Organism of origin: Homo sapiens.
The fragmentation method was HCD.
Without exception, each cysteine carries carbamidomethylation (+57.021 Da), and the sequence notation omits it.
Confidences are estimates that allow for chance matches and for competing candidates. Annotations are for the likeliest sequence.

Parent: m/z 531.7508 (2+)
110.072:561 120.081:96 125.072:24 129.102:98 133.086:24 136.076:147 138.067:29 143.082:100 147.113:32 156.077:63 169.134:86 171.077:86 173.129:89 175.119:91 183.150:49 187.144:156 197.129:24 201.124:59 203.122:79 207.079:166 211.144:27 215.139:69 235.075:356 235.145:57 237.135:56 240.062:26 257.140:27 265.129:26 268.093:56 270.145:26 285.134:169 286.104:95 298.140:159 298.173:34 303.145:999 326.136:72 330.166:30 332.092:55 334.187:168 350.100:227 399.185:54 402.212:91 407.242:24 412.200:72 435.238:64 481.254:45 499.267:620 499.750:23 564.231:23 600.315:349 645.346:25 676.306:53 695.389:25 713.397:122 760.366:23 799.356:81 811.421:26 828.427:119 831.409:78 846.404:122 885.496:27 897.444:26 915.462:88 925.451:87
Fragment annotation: {"303.15": "y2 +HF", "402.21": "y3 +V", "499.27": "y4 +P", "600.32": "y5 +T", "713.40": "y6 +L", "828.43": "y7 +D", "915.46": "y8 +S", "235.08": "b2 +M[+15.9949]S", "350.10": "b3 +D", "564.23": "b5 +LT", "760.37": "b7 +PV", "285.13": "y2-H2O", "481.25": "y4-H2O", "695.39": "y6-H2O", "897.44": "y8-H2O", "171.08": "b2-CH4SO", "286.10": "b3-CH4SO", "332.09": "b3-H2O", "399.19": "b4-CH4SO", "207.08": "a2", "499.75": "precursor-CH4SO++", "169.13": "int(PV-CO)", "187.14": "int(LT-CO)", "197.13": "int(PV)", "215.14": "int(LT)", "237.14": "int(VH)", "330.17": "int(DLT)", "334.19": "int(PVH)", "435.24": "int(TPVH)", "110.07": "Imm-H", "120.08": "Imm-F"}
Best candidate: M[+15.9949]SDLTPVHF [99%]
Modifications: oxidation on M1 | Formula: C47H71N11O15S | Mass error: +1.8 ppm | Share of listed intensity explained: 72% | Cleavages seen: 7 of 8 | From protein: Nitric oxide synthase-interacting protein (NOSIP, Q9Y314) | Position in protein: 194-202 | Organism: Homo sapiens | Order taken from the database: H8-F9